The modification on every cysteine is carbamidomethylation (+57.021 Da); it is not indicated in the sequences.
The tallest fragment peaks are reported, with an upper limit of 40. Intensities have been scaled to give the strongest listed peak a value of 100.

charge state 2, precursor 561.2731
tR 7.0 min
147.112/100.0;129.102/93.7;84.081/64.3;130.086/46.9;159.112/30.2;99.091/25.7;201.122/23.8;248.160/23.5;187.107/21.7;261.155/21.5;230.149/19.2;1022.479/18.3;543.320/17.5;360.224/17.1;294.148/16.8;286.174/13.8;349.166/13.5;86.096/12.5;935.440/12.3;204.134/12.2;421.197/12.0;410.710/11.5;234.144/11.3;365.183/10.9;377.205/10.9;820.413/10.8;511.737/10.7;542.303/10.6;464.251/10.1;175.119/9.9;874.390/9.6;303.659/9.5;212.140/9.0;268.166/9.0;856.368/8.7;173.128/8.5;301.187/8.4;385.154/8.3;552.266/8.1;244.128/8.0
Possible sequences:
#1 VSDEREGTTK | 99%
PTMs: none
Formula: C44H76N14O20
Calculated monoisotopic mass: 1120.5360 Da
Precursor mass error: -3.9 ppm
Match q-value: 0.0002
Source protein: G patch domain-containing protein 4 (GPATCH4, Q5T3I0)
Position in protein: 252-261
Measured neutral mass: 1120.532 Da
Order not shown by the fragments: E4-T8
Ion assignments: 147.112 [y1+] | 248.160 [y2+] | 820.413 [y7+] | 410.710 [y7++] | 935.440 [y8+] | 1022.479 [y9+] | 511.737 [y9++] | 187.107 [b2+] | 874.390 [b8+] | 129.102 [y1-H2O+] | 130.086 [y1-NH3+] | 230.149 [y2-H2O+] | 159.112 [a2+] | 552.266 [precursor-H2O++] | 84.081 [imm(K-NH3)]

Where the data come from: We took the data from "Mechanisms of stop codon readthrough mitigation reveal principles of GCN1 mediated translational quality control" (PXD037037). Species in the dataset: Caenorhabditis elegans and Homo sapiens. The proteins were cleaved with trypsin. Spectra were acquired by HCD fragmentation; the instrument was Q Exactive HF.